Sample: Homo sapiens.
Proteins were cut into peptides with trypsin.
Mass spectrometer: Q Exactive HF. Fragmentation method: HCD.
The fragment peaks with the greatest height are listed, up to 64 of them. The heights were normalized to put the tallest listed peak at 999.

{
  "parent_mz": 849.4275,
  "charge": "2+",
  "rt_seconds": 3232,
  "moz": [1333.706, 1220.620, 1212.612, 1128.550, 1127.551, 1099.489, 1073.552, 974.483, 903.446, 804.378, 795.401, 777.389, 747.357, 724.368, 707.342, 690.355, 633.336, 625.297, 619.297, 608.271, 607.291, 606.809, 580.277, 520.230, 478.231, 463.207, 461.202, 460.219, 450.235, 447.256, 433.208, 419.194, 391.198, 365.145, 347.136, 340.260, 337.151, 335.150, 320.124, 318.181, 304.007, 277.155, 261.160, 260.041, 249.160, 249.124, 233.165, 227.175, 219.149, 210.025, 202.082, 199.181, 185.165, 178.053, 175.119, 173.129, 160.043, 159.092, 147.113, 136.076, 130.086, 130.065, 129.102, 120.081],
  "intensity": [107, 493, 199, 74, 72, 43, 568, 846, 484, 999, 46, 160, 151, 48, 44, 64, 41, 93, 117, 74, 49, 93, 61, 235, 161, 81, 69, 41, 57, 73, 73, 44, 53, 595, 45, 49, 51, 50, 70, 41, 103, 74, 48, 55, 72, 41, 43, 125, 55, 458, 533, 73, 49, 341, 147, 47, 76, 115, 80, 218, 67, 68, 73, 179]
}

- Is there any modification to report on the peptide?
  Yes - carbamidomethylation on C15.

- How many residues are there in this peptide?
  16 residues.

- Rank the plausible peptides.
  SNYLFVAVGQVGGAC(cam)R, probability 0.99

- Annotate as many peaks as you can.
  immonium F (120.081) | immonium Y (136.076) | y1 (175.119) | b2 (202.082) | LF-28 internal (233.165) | YL-28 internal (249.160) | LF internal (261.160) | YL internal (277.155) | FVA internal (318.181) | y2 (335.150) | a3 (337.151) | b3-18 (347.136) | b3 (365.145) | NYL internal (391.198) | a4 (450.235) | b4-18 (460.219) | b4-17 (461.202) | y4 (463.207) | b4 (478.231) | y5 (520.230) | b5-18 (607.291) | b5-17 (608.271) | y6 (619.297) | b5 (625.297) | b6-17 (707.342) | b6 (724.368) | y7 (747.357) | b7-18 (777.389) | b7 (795.401) | y8 (804.378) | y9 (903.446) | y10 (974.483) | y11 (1073.552) | y12 (1220.620) | y13 (1333.706)

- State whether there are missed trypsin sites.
  No.

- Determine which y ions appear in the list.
  y1, y2, y4, y5, y6, y7, y8, y9, y10, y11, y12 and y13.